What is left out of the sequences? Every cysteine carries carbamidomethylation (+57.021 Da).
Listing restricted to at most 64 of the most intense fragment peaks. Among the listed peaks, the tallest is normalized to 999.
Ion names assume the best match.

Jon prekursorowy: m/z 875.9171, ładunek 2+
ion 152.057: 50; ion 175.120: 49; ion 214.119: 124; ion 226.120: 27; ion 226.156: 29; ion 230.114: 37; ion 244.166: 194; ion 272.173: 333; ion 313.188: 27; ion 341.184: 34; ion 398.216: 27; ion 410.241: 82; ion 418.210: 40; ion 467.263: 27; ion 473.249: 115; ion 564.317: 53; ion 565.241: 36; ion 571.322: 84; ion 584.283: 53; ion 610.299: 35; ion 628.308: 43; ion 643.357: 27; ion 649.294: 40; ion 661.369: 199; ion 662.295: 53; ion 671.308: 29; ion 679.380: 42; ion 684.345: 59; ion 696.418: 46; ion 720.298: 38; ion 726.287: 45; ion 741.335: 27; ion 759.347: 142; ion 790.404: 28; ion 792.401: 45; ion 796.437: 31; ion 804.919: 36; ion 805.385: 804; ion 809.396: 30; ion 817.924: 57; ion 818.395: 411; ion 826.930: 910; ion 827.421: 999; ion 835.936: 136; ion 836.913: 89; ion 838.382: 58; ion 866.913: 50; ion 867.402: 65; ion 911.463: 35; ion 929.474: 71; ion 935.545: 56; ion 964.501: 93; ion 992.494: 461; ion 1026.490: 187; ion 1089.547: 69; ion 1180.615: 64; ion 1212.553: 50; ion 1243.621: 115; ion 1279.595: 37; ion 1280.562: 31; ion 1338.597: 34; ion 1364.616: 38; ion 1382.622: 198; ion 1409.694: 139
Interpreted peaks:
y2: 244.166
y5: 565.241
y6: 662.295
y7: 759.347
b2: 230.114
b4: 473.249
b7: 684.345
b10: 992.494
b11: 1089.547
b13: 1243.621
y2-H2O: 226.156
y3-H3PO4: 313.188
y4-H3PO4: 410.241
y5-H3PO4: 467.263
y6-H3PO4: 564.317
y7-H3PO4: 661.369
y7-H2O: 741.335
y13-H3PO4: 1180.615
b6-NH3: 610.299
b15-H3PO4: 1409.694
a10: 964.501
precursor-H3PO4²⁺: 826.930
precursor-H2O²⁺: 866.913
precursor-NH3²⁺: 867.402
SRPG internal: 398.216
precursor-H3PO4²⁺ M+1: 827.421
Suggested sequence: TQSRPGGPPNPPGPS(ph)PK
Estimated confidence: 99%
Also possible: -
PTMs: phosphorylation on S15
Formula: C72H116N23O26P
Monoisotopic mass: 1749.8199 Da
Explained intensity: 54%
Backbone bonds with an ion: 8 of 16

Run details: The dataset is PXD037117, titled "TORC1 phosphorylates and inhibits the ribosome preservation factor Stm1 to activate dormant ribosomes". Species listed for the study: Saccharomyces cerevisiae and Homo sapiens. Sample details: extract: phosphopeptides (Fe(III)-IMAC enrichment). Acquisition was done on Orbitrap Fusion Lumos.